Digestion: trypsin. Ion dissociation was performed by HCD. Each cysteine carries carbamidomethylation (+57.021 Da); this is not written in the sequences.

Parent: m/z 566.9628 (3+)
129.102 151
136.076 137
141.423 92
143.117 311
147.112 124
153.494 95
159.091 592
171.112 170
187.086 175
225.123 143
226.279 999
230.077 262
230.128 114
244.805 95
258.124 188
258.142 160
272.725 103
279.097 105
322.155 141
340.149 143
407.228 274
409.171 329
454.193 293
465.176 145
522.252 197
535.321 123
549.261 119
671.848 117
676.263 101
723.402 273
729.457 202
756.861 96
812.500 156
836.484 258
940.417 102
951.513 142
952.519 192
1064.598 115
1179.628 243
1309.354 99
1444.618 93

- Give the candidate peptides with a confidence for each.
  VAWYDLDLSTKPYK
P(correct): 99%
Alternative assignments: none

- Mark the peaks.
  129.102: y(1)-H2O+, 136.076: immonium Y, 143.117: a(2)+, 147.112: y(1)+, 159.091: immonium W, 171.112: b(2)+, 407.228: y(3)+, 465.176: internal-WYD, 535.321: y(4)+, 671.848: y(11)++, 723.402: y(6)+, 836.484: y(7)+, 951.513: y(8)+, 1064.598: y(9)+, 1179.628: y(10)+

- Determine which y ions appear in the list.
  y1, y3, y4, y6, y7, y8, y9, y10 and y11.

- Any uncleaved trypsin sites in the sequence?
  No, none.

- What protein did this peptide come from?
  Ribosome biogenesis protein BOP1 homolog (CHLREDRAFT_111274, A8ID74, Chlamydomonas reinhardtii), residues 693 to 706; it is shared, with other genes numbering 1.